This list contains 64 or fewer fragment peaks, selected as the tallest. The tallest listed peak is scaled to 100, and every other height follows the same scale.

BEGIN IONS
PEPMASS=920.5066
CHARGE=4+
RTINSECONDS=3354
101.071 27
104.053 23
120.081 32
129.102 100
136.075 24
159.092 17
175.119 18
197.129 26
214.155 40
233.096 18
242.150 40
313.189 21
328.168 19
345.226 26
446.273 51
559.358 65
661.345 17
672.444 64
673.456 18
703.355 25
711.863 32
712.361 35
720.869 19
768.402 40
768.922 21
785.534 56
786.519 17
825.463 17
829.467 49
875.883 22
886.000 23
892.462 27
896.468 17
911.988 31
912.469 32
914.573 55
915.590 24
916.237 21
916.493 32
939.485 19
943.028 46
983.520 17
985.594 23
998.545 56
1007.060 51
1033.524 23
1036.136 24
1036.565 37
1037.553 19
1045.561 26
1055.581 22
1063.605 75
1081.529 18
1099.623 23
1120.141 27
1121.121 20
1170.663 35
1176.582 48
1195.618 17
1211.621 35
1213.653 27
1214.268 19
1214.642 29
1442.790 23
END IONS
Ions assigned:
1063.61,y19^2+
559.36,y5
672.44,y6
998.55,y18-NH3^2+
785.53,y7
914.57,y8
1007.06,y18^2+
446.27,y4
829.47,y15^2+
943.03,y17^2+
242.15,b2
768.40,b14-H2O^2+
214.16,a2
1036.57,y28^3+
1170.66,y21^2+
712.36,b13-NH3^2+
1211.62,b11
912.47,b8
916.49,precursor-NH3^4+ 13C
711.86,b13-H2O^2+
101.07,a1
1120.14,y20^2+
345.23,y3
104.05,immonium M
886.00,y16^2+
985.59,y9
1442.79,y13
916.24,precursor-NH3^4+
313.19,b3
720.87,b13^2+
1081.53,b10-NH3
175.12,y1
661.35,b12-H2O^2+
159.09,immonium W
Peptide call: QLAMKPGWEGLQTLLQNISKTQNNAELLLTGLR
Confidence in the match: 99%
Error: +1.2 ppm
Backbone bonds with an ion: 21 of 32
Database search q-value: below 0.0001
Protein: Transcription termination factor Rho (rho, B2UR37)
Species: Akkermansia muciniphila

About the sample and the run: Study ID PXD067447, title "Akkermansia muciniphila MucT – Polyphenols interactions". The analysed material came from Akkermansia muciniphila ATCC BAA-835. Sample conditions: strain: MucT (ATCC BAA-835); material: cells; medium: basal medium; treatment: vehicle control; time: 12 h. The proteins underwent trypsin digestion. MS instrument: Orbitrap Exploris 480 | fragmentation: HCD.